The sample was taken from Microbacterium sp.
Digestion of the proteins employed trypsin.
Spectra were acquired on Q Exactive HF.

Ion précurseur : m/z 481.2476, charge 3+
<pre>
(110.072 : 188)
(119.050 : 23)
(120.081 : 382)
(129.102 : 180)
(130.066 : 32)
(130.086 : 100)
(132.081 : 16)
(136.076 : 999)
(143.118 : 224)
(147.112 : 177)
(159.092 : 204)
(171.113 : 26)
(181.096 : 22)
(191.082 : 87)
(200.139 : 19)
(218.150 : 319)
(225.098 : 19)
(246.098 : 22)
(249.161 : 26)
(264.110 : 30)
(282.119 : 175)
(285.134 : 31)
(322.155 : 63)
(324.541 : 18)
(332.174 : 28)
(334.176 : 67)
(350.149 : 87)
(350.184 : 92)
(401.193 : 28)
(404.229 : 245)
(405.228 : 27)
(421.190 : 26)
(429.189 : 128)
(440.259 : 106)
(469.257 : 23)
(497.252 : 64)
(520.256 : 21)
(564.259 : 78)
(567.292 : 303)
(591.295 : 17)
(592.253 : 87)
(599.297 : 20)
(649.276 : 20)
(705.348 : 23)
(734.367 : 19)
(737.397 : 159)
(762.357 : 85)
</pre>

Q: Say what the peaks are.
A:
110.072  imm H
120.081  imm F
129.102  y1-H2O
130.086  y1-NH3
136.076  imm Y
143.118  int. LG-CO
147.112  y1
159.092  imm W
171.113  int. LG
200.139  y2-H2O
218.150  y2
225.098  int. SH
264.110  b3-H2O
282.119  b3
285.134  int. HF
322.155  int. YW-CO
332.174  y5-NH3^2+
334.176  int. YLG
350.149  int. YW
401.193  a4
404.229  y3
421.190  int. YWA
429.189  b4
520.256  int. GLYW
564.259  a5
567.292  y4
592.253  b5
734.367  a7
737.397  y6
762.357  b7

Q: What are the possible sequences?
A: GSHFYLGLYWAK
Certainty: secure

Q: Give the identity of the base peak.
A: The identity of the m/z 136.076 peak is imm Y: the immonium ion of tyrosine.

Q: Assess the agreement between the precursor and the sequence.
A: That is an error of +1.4 ppm, since the calculated m/z is 481.2470.

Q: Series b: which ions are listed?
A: b3, b4, b5 and b7.